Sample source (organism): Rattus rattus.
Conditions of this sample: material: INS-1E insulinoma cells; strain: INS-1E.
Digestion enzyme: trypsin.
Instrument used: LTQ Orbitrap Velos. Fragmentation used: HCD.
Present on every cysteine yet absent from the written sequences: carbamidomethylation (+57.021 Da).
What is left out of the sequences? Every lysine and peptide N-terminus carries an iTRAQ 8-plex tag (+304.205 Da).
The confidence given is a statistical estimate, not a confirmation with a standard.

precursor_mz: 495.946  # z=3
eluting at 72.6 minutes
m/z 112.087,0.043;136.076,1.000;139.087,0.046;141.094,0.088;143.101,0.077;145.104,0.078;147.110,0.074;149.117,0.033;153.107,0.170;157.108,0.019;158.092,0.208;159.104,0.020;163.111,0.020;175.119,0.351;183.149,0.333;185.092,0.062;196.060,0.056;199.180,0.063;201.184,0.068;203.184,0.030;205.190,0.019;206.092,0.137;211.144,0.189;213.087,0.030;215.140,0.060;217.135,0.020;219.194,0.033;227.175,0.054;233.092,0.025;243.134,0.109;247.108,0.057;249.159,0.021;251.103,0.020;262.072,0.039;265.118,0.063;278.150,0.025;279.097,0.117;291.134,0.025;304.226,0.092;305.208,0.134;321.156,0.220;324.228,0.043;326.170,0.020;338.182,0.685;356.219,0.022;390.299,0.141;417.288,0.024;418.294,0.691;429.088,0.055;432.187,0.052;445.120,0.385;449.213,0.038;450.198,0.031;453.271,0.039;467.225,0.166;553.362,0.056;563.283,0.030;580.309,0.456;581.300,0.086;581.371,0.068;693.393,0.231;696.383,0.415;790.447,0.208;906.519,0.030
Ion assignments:
175.12,y1+ +R
338.18,y2+ +Y
467.23,y3+ +E
580.31,y4+ +L
693.39,y5+ +L
790.45,y6+ +P
418.29,b1+ +L
696.38,b3+ +YD
906.52,b5+ +PL
157.11,y1-H2O+
158.09,y1-NH3+
321.16,y2-NH3+
449.21,y3-H2O+
450.20,y3-NH3+
563.28,y4-NH3+
390.30,a1+
553.36,a2+
183.15,int PL-CO
185.09,int DP-CO
199.18,int LL-CO
211.14,int PL
213.09,int DP
215.14,int LE-CO
227.18,int LL
243.13,int LE
251.10,int YD-CO
279.10,int YD
324.23,int PLL
326.17,int DPL
356.22,int LLE
453.27,int PLLE
112.09,R-NH3 immonium
136.08,Y immonium
305.21,whole tag
Best match: LYDPLLEYR
Confidence: very strong, 99%
Runners-up: none found
Modified residues: only the fixed ones
Calculated mass: 1484.8182 Da
Intensity explained: 76%
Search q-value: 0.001
From protein: Phosphatidylinositol-3,5-bisphosphate 3-phosphatase MTMR2 (Mtmr2, A6JN73)
Residues: 208-216
Order not fixed by the main ion series: Y2-D3